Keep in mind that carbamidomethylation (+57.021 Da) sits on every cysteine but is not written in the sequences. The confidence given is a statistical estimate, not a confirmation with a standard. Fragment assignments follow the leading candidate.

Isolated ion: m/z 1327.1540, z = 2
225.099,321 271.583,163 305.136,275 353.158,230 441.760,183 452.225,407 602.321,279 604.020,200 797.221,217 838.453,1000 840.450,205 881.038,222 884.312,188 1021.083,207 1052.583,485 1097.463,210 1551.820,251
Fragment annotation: y5 = 602.321; y7 = 838.453; y9 = 1052.583; y14 = 1551.820; b2 = 225.099; b3 = 353.158; b4 = 452.225
Best candidate: HSQVFSTAEDNQSAVTIHVLQGER [highly likely]
Molecular formula: C112H177N35O40; Precursor mass error: +1.6 ppm; Share of listed intensity explained: 59%; Backbone bonds with an ion: 7 of 23; Precursor neutral mass: 2652.293 Da; Order taken from the database: H1-S2, F5-D10, N11-V15, T16-I17, H18-V19, L20-R24

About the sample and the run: The peptides result from digestion with trypsin.